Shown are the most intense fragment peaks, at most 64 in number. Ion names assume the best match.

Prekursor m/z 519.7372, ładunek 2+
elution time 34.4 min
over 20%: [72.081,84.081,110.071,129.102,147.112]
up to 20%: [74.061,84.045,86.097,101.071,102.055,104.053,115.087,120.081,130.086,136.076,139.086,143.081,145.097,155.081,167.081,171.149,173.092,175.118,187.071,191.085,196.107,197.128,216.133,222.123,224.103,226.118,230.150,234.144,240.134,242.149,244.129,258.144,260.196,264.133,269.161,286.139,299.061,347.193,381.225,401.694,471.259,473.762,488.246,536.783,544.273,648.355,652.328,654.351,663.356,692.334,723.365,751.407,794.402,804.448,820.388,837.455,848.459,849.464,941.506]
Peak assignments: 84.05 = E-H2O immonium, 101.07 = Q immonium, 102.06 = E immonium, 104.05 = M immonium, 120.08 = F immonium, 175.12 = y1, 191.09 = a2, 401.69 = y7-H2O^2, 488.25 = y4, 692.33 = y6, 820.39 = y7
Peptide: MSQGFPSER
Confidence: 90%
Monoisotopic mass: 1037.4600 Da; Precursor mass error: -0.2 ppm; Bonds covered: 4 of 8; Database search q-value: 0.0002; Taxon: Mus musculus; Order not fixed by the main ion series: M1-S2, G4-F5, P6-E8

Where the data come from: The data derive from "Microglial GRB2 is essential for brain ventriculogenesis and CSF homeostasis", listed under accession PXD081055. The biological source of the sample is Mus musculus. Protease used: trypsin. Instrument = Q Exactive Plus; fragmentation = HCD.